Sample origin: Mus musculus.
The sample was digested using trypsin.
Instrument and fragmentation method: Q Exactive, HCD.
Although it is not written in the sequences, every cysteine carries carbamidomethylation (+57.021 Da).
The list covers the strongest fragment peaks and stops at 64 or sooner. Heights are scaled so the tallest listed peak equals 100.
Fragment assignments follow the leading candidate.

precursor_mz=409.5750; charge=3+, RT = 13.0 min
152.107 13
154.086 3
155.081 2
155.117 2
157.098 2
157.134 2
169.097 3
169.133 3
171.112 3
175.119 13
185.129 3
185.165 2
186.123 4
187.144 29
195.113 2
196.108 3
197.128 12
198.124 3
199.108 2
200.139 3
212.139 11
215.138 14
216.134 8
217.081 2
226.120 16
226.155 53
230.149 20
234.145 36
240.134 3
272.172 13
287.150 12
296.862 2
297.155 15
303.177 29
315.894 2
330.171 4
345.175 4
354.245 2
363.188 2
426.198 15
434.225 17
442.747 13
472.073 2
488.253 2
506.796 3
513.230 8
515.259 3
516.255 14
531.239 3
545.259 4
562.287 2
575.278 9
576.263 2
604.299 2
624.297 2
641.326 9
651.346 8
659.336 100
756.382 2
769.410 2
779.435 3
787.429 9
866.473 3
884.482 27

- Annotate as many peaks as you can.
    234.145 y(2)
  363.188 y(3)
  434.225 y(4)
  562.287 y(5)
  659.336 y(6)
  330.171 y(6)^2
  787.429 y(7)
  884.482 y(8)
  442.747 y(8)^2
  506.796 y(9)^2
  215.138 b(2)
  216.134 y(2)-18
  345.175 y(3)-18
  545.259 y(5)-17
  641.326 y(6)-18
  769.410 y(7)-18
  866.473 y(8)-18
  197.128 b(2)-18
  187.144 a(2)
  198.124 internal PQ-28
  212.139 internal TK-18
  217.081 internal ES
  226.120 internal PQ
  226.155 internal KP
  230.149 internal TK
  297.155 internal PQA
  426.198 internal PQAE
  513.230 internal PQAES
  651.346 internal PKPQAE

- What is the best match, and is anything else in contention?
  LTKPKPQAESK (near certain)

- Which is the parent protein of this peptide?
  Pleiotrophin (Ptn, P63089), residues 144 to 154.

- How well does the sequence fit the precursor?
  The theoretical value, m/z 409.5750, yields a relative error of +0.1 ppm.

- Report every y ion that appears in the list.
  y2, y3, y4, y5, y6, y7, y8 and y9.

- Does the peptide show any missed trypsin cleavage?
  Zero missed sites.